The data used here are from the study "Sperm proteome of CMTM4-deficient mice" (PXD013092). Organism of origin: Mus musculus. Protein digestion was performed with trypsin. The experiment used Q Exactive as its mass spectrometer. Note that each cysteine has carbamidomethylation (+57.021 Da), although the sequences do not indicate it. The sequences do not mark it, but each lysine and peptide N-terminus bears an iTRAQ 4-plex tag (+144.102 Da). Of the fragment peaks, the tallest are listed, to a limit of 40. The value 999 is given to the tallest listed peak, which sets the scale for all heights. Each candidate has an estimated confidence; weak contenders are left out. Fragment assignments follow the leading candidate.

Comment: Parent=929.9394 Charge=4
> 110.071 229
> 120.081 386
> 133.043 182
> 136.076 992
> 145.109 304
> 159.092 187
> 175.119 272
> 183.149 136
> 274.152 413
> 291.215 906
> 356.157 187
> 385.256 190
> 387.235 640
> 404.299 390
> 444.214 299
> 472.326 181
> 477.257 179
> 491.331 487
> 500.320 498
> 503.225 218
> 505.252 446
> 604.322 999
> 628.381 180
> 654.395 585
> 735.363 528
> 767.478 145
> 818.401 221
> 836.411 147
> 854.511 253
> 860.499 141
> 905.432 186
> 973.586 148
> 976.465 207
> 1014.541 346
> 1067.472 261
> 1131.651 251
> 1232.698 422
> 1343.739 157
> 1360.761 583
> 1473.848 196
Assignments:
* 291.215 = y1 +K
* 404.299 = y2 +L
* 491.331 = y3 +S
* 654.395 = y4 +Y
* 767.478 = y5 +I
* 854.511 = y6 +S
* 1014.541 = y7 +C
* 505.252 = b3 +SSW
* 604.322 = b4 +V
* 735.363 = b5 +M
* 836.411 = b6 +T
* 1067.472 = b8 +CA
* 818.401 = b6-18
* 477.257 = a3
* 356.157 = int. PSGN
* 503.225 = int. PSGNF
* 120.081 = Imm-F
* 133.043 = Imm-C(cam)
* 136.076 = Imm-Y
* 159.092 = Imm-W
* 145.109 = tag ion
Rank 1: SSWVMTCAYAPSGNFVACGGLDNICSIYSLK, high
Chemical formula: C157[13C]6H250N40[15N]2O49S4
Theoretical neutral mass: 3715.7387 Da
Mass error: -2.7 ppm
Matched intensity: 61%
Bonds covered: 12 of 30
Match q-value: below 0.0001
Protein: Guanine nucleotide-binding protein G(I)/G(S)/G(T) subunit beta-2 (Gnb2, P62880)
Order not shown by the fragments: S1-W3, C7-A8, Y9-I24